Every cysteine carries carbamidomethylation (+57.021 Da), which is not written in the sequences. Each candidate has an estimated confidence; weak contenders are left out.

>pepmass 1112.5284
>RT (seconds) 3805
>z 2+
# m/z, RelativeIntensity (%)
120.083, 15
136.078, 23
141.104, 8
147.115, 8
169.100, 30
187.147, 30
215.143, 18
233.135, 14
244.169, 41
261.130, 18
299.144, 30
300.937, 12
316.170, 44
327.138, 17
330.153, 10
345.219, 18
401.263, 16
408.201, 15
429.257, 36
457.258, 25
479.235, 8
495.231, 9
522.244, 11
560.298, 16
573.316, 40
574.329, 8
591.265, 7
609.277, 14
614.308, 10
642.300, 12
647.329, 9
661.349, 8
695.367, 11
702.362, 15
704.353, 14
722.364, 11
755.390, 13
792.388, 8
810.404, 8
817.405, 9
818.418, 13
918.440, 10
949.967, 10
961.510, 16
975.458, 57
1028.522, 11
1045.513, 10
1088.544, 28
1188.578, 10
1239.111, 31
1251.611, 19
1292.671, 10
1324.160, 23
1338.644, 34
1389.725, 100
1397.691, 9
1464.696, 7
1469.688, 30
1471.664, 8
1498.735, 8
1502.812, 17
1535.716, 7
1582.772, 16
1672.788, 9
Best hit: YYPAFLMSYLGTDEPMTPK
Conf.: 90%
Other contenders: n/a
Theoretical neutral mass: 2223.0268 Da; Share of listed intensity explained: 49%; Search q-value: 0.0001; Protein: Ribosome biogenesis GTPase A (ylqF, A0A1D2LWK7); Protein's organism: Brochothrix thermosphacta; Stretches of unproven order: P3-A4, T12-D13, P15-M16
Matched peaks:
120.08,imm(F)
136.08,imm(Y)
147.12,y1
244.17,y2
299.14,a2
316.17,internal PAF
327.14,b2
330.15,internal PMT
345.22,y3
429.26,internal PAFL
479.24,internal YPAF
495.23,b4
560.30,internal PAFLM
573.32,y5
614.31,a5
642.30,b5
647.33,internal PAFLMS
702.36,y6
755.39,b6
918.44,y8
975.46,y9
1088.54,y10
1251.61,y11
1338.64,y12
1469.69,y13
1582.77,y14
Probable co-eluting peptide: M(ox)IFNSILPPSFPYLNEPTK [z=2] - b2 261.13, b3 408.20, b4 522.24, b5 609.28, b6 722.36, y8 961.51, y11 1292.67, y12 1389.73, y13 1502.81

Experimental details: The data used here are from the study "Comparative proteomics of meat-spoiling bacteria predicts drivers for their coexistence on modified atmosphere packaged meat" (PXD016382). The sample: material: bacterial cells; medium: meat simulation medium; time: exponential growth phase. Proteins were subjected to digestion with trypsin. Fragment spectra were generated by HCD and measured on Q Exactive HF-X.